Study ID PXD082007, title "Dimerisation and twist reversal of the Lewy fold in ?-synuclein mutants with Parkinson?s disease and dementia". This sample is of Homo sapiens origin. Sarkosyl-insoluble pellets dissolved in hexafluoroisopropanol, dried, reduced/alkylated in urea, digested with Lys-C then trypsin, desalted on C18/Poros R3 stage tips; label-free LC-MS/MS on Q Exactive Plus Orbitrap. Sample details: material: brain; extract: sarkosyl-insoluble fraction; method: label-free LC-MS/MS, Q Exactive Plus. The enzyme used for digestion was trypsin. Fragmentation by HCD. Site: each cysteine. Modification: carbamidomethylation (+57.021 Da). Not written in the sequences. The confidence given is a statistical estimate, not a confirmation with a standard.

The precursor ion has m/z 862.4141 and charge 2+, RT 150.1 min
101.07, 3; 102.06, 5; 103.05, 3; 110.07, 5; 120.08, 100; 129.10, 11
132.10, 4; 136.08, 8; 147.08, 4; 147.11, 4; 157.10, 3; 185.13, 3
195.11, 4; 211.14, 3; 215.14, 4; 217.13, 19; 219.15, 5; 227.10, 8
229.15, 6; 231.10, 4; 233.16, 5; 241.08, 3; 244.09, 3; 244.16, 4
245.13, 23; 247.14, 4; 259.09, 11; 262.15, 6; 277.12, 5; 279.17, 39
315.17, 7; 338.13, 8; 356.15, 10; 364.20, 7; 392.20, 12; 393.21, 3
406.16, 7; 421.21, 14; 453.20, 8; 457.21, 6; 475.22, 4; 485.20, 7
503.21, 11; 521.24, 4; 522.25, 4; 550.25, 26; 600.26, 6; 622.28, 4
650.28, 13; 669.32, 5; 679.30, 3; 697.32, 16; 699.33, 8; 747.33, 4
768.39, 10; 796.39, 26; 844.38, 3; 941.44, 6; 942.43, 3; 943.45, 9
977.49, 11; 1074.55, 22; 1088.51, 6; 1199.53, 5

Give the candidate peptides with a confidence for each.
EEPFFPPPEEFVFI [99%]

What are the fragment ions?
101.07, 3 [n/a]; 102.06, 5 [a1]; 103.05, 3 [n/a]; 110.07, 5 [n/a]; 120.08, 100 [imm. F]; 129.10, 11 [n/a]
132.10, 4 [y1]; 136.08, 8 [n/a]; 147.08, 4 [n/a]; 147.11, 4 [n/a]; 157.10, 3 [n/a]; 185.13, 3 [n/a]
195.11, 4 [int(PP)]; 211.14, 3 [n/a]; 215.14, 4 [n/a]; 217.13, 19 [int(PF-CO)]; 219.15, 5 [int(FV-CO)]; 227.10, 8 [int(EP)]
229.15, 6 [n/a]; 231.10, 4 [a2]; 233.16, 5 [n/a]; 241.08, 3 [b2-H2O]; 244.09, 3 [n/a]; 244.16, 4 [n/a]
245.13, 23 [int(PF)]; 247.14, 4 [int(FV)]; 259.09, 11 [b2]; 262.15, 6 [n/a]; 277.12, 5 [int(EF)]; 279.17, 39 [y2]
315.17, 7 [n/a]; 338.13, 8 [b3-H2O]; 356.15, 10 [b3]; 364.20, 7 [n/a]; 392.20, 12 [int(PFF)]; 393.21, 3 [n/a]
406.16, 7 [int(EEF)]; 421.21, 14 [int(PPPE)]; 453.20, 8 [int(PPEE)]; 457.21, 6 [n/a]; 475.22, 4 [n/a]; 485.20, 7 [b4-H2O]
503.21, 11 [b4]; 521.24, 4 [int(EPFF)]; 522.25, 4 [n/a]; 550.25, 26 [int(PPPEE)]; 600.26, 6 [int(PPEEF)]; 622.28, 4 [a5]
650.28, 13 [b5]; 669.32, 5 [n/a]; 679.30, 3 [n/a]; 697.32, 16 [int(PPPEEF)]; 699.33, 8 [int(PPEEFV)]; 747.33, 4 [b6]
768.39, 10 [n/a]; 796.39, 26 [n/a]; 844.38, 3 [b7]; 941.44, 6 [b8]; 942.43, 3 [n/a]; 943.45, 9 [n/a]
977.49, 11 [y8]; 1074.55, 22 [y9]; 1088.51, 6 [n/a]; 1199.53, 5 [b10]